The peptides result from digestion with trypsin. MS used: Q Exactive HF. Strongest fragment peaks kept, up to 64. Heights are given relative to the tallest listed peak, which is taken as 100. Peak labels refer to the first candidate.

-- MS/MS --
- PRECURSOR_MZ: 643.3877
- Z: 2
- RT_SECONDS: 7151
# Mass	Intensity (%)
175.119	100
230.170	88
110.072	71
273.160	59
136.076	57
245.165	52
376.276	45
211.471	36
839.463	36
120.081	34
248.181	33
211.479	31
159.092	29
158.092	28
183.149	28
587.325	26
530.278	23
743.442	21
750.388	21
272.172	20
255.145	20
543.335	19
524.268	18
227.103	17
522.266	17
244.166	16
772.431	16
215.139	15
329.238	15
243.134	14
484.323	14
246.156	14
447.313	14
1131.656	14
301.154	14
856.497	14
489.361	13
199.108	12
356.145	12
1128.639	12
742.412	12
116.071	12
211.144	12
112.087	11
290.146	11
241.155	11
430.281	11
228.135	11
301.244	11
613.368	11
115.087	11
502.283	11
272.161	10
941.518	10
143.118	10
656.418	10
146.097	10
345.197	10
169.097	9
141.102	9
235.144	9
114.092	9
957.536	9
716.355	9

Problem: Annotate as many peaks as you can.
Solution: Imm-R-NH3 112.087 | y1-NH3 158.092 | y1 175.119 | cleaved tag 230.170 | y2 246.156 | a1 301.244 | b1 329.238 | y4 430.281 | b3 543.335 | b4 656.418 | y7 743.442 | b6 856.497 | y9 957.536

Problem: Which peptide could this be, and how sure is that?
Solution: [TMT6plex]-VVDLAELAAR
P(correct): 0.99